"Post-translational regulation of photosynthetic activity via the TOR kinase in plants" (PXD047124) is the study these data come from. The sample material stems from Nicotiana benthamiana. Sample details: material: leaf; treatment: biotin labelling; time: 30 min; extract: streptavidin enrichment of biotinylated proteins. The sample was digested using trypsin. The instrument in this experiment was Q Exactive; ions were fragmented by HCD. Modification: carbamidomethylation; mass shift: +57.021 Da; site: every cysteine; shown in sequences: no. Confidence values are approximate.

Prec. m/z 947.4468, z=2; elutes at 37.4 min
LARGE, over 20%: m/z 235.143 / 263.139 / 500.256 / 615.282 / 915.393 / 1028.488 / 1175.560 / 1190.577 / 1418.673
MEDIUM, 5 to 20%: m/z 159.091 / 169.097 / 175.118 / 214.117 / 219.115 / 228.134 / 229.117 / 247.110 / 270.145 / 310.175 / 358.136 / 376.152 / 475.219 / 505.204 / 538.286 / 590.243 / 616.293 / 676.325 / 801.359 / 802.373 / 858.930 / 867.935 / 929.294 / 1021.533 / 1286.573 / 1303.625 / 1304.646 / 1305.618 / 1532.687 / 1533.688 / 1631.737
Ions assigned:
imm W 159.091
y1 175.118
VN internal 214.117
LN internal 228.134
a2 235.143
b2 263.139
NDQ internal 358.136
y4 500.256
NDQF internal 505.204
y5 615.282
y6 801.359
y7 915.393
y8 1028.488
y9 1175.560
y10-NH3 1286.573
y10 1303.625
y12 1532.687
y12 13C 1533.688
y13 1631.737
Peptide call: VYVNDQFLNWDPNNR, 0.99
Modified residues: none
Monoisotopic mass: 1892.8806 Da
Share of listed intensity explained: 64%
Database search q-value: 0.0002
Neutral mass: 1892.879 Da